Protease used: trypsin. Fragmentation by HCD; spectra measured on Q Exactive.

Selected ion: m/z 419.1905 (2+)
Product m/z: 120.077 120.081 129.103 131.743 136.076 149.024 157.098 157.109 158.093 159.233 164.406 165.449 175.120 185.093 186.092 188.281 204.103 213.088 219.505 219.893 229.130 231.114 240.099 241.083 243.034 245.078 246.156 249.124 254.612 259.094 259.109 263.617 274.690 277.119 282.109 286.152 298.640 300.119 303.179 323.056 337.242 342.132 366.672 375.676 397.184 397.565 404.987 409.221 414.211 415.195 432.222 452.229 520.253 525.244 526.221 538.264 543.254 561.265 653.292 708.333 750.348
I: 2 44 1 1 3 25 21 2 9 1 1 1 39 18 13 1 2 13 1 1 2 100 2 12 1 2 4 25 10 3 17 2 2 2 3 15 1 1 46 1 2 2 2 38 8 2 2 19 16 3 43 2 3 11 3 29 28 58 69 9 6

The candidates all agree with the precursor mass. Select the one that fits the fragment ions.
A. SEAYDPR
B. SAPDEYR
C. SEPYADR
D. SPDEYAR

SPDEYAR, labeled D.

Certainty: 0.99
Annotated peaks:
m/z 653.292: y5
m/z 175.120: y1
m/z 375.676: y6^2
m/z 538.264: y4
m/z 157.098: a2
m/z 409.221: y3
m/z 185.093: b2
m/z 158.093: y1-NH3
m/z 750.348: y6
m/z 246.156: y2
m/z 282.109: b3-H2O
m/z 136.076: imm. Y
m/z 520.253: y4-H2O
m/z 342.132: PDE internal
m/z 366.672: y6-H2O^2
m/z 229.130: y2-NH3
m/z 157.109: y1-H2O
m/z 300.119: b3